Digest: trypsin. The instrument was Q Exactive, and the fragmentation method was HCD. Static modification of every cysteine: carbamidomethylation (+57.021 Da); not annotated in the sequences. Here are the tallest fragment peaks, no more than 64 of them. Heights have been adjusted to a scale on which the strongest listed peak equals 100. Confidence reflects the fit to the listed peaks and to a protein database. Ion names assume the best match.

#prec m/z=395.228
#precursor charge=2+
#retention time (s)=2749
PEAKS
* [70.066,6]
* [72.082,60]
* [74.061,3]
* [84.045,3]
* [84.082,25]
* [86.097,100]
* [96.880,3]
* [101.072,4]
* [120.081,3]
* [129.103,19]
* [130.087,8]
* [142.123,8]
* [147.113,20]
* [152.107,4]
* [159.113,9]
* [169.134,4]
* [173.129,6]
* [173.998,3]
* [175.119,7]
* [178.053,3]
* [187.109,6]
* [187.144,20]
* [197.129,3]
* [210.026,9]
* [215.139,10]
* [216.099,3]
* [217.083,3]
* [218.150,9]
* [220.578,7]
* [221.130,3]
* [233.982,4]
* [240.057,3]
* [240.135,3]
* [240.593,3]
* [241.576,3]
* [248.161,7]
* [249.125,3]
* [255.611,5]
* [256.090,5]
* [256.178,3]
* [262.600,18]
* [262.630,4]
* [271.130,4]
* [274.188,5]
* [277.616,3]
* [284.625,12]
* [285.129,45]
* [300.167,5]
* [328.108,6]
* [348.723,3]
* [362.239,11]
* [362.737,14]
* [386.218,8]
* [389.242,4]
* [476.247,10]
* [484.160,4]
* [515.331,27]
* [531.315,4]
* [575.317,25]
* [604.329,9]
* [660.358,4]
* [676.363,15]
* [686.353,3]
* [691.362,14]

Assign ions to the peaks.
147.11 is y1 | 248.16 is y2 | 476.25 is y4 | 575.32 is y5 | 676.36 is y6 | 215.14 is b2 | 129.10 is y1-H2O | 130.09 is y1-NH3 | 197.13 is b2-H2O | 187.14 is a2 | 386.22 is parent-H2O++ | 216.10 is NT internal | 72.08 is immonium V | 74.06 is immonium T | 84.08 is immonium K-NH3 | 86.10 is immonium L/I

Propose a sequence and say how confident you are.
LTVNNTK, probability 95%

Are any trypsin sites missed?
No missed cleavages.

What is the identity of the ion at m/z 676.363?
At m/z 676.363 the ion is y6, which denotes the last 6 residues (TVNNTK), charge 1+.